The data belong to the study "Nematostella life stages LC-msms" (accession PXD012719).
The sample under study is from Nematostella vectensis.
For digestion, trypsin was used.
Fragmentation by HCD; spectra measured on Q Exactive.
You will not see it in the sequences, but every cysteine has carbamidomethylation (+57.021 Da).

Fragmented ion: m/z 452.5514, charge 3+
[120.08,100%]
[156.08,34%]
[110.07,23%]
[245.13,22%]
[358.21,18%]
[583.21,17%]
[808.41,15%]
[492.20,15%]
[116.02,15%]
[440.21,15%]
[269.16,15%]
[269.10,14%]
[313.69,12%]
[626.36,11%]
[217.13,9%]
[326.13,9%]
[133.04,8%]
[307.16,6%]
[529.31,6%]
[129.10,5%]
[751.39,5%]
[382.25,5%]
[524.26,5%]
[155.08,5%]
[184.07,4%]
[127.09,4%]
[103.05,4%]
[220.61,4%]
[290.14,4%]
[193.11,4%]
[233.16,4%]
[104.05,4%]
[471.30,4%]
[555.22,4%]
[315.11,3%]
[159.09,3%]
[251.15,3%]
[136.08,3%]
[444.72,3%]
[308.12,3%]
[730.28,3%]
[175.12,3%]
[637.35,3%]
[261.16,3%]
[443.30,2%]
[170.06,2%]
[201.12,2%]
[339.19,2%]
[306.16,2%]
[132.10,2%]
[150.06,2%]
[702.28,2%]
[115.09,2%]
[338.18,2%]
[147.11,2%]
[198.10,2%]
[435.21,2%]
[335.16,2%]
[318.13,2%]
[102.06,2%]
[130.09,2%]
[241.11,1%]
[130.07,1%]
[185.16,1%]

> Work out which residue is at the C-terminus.
Histidine, i.e. H.

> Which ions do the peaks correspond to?
ion	m/z
y1	156.08
y2	269.16
y3	382.25
y4	529.31
y5	626.36
y5^2	313.69
b2	269.10
b3	326.13
b5	583.21
b6	730.28
y2-H2O	251.15
b3-H2O	308.12
a2	241.11
a5	555.22
internal GP-CO	127.09
internal GP	155.08
internal FP-CO	217.13
internal FI-CO	233.16
internal FP	245.13
internal FI	261.16
internal GPC	315.11
internal PFI	358.21
internal PFIL	471.30
Imm-M	104.05
Imm-H	110.07
Imm-F	120.08
Imm-C(cam)	133.04

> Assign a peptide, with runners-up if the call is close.
HMGPCFPFILH
How sure: 99%

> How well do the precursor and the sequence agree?
Against the calculated m/z of 452.5511, the error is +0.7 ppm.